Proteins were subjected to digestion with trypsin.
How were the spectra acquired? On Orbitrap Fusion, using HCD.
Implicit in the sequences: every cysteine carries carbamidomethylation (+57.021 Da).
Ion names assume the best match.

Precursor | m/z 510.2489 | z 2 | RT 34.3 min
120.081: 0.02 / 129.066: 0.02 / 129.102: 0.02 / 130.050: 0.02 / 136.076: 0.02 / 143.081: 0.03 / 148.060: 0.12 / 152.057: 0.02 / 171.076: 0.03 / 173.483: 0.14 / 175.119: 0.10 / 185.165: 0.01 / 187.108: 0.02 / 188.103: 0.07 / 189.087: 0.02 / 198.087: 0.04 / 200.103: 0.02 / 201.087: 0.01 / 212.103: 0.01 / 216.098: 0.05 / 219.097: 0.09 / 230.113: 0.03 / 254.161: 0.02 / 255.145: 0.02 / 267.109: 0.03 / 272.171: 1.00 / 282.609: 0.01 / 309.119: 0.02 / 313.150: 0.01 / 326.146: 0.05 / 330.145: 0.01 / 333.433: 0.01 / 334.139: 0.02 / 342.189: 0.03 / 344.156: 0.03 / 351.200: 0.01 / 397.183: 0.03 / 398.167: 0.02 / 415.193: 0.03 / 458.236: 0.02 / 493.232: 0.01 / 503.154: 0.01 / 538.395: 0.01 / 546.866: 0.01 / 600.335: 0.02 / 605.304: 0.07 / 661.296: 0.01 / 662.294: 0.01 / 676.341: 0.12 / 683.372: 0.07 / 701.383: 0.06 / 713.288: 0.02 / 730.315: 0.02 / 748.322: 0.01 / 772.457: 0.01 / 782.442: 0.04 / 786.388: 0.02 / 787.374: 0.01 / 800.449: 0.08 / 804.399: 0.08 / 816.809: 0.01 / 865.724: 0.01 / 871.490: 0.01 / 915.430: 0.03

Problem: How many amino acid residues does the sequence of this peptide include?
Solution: 9 residues.

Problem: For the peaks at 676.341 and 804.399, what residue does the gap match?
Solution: The match is glutamine (Q): gap 128.058, residue mass 128.059.

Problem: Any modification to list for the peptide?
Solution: Nope.

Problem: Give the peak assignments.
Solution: {"175.119": "y1 +R", "272.171": "y2 +P", "458.236": "y4 +AD", "605.304": "y5 +F", "676.341": "y6 +A", "804.399": "y7 +Q", "216.098": "b2 +NT", "344.156": "b3 +Q", "415.193": "b4 +A", "748.322": "b7 +FAD", "254.161": "y2-H2O", "255.145": "y2-NH3", "786.388": "y7-H2O", "787.374": "y7-NH3", "198.087": "b2-H2O", "326.146": "b3-H2O", "397.183": "b4-H2O", "398.167": "b4-NH3", "730.315": "b7-H2O", "188.103": "a2", "200.103": "int QA", "212.103": "int TQ-H2O", "230.113": "int TQ", "334.139": "int FAD", "120.081": "immonium F"}

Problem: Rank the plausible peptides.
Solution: NTQAFADPR
Certainty: firm
Alternatives: none

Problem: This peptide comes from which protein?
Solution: thermospermine synthase (SPS1m, D5LAY0), residues 127 to 135; the same sequence is also encoded elsewhere (other genes: 1).

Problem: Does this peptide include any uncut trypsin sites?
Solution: The peptide contains none.

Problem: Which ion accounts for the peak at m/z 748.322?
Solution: The peak at m/z 748.322 is the ion b7, which here means the first 7 residues (NTQAFAD), charge 1+.